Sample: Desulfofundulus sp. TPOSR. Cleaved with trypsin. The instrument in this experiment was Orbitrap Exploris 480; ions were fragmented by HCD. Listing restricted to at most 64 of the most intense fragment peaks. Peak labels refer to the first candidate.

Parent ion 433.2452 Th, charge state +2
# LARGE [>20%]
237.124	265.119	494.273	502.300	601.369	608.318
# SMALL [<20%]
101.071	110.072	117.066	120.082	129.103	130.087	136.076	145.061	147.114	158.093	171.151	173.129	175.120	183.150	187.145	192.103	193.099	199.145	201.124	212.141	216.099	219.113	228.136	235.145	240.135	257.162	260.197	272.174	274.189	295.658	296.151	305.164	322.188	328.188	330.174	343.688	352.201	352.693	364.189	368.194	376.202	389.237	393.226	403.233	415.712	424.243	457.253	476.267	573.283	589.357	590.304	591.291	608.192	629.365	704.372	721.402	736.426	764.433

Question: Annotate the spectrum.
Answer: imm Y at 136.076, y(1)-NH3+ at 158.093, int(VV-CO) at 171.151, y(1)+ at 175.120, int(VV) at 199.145, a(2)+ at 237.124, y(2)-NH3+ at 257.162, b(2)+ at 265.119, y(2)+ at 274.189, int(VVE) at 328.188, b(3)+ at 364.189, y(3)+ at 403.233, parent-H2O++ at 424.243, y(4)+ at 502.300, y(5)+ at 601.369, y(6)+ at 764.433

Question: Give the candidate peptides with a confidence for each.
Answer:
1. TYVVEVR	firm, 99%

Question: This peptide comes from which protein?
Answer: Transcription termination/antitermination protein NusA (nusA, A0A6N7IR03, Desulfofundulus thermobenzoicus), residues 180 to 186 (other genes whose proteins hold it: 1).

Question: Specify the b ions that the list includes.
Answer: b2 and b3.

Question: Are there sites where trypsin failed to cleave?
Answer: Missed sites: 0.